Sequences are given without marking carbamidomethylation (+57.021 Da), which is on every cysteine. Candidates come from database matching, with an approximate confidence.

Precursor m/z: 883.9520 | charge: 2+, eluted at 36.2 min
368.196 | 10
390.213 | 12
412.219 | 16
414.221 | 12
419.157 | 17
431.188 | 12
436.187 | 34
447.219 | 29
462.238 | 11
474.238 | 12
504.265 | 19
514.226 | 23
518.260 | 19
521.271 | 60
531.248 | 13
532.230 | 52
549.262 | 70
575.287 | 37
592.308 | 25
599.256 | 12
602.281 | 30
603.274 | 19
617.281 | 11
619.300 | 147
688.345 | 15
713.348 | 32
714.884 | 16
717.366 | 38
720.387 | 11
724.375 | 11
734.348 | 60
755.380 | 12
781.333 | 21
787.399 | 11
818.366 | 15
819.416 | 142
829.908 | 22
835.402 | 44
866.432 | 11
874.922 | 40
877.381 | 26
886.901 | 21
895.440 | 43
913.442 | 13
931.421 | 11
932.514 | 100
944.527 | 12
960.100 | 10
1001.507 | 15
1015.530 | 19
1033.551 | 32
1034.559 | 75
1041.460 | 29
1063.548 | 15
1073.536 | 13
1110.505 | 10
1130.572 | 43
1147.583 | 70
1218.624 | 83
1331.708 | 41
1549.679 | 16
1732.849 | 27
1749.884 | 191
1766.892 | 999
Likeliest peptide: TGYNLANTLTVTAGNEK (fairly confident, 95%) or TGYNLANTLAITSGNEK (doubtful, 5%)
The evidence is split between these peptides.
Elemental formula: C75H123N21O28; Monoisotopic mass: 1765.8846 Da; Error: +2.7 ppm; Bonds covered: 9 of 16; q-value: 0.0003; Protein match: SusC-like TonB-dependent receptor (Fjoh_2043, A5FI95); Residues: 335-351; Species: Flavobacterium johnsoniae; Observed mass: 1765.889 Da
Assignments, assuming the first: 447.219 = y4 | 518.260 = y5 | 619.300 = y6 | 819.416 = y8 | 932.514 = y9 | 1033.551 = y10 | 1147.583 = y11 | 1218.624 = y12 | 1331.708 = y13 | 436.187 = b4 | 549.262 = b5 | 734.348 = b7 | 835.402 = b8 | 602.281 = y6-NH3 | 1015.530 = y10-H2O | 714.884 = y14-NH3++ | 419.157 = b4-NH3 | 531.248 = b5-H2O | 532.230 = b5-NH3 | 603.274 = b6-NH3 | 818.366 = b8-NH3 | 1130.572 = b11-H2O | 521.271 = a5 | 1766.892 = precursor

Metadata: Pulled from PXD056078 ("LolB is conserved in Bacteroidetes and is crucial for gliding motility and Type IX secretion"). Sample origin: Flavobacterium johnsoniae. enzyme=trypsin. Data acquired on timsTOF Pro.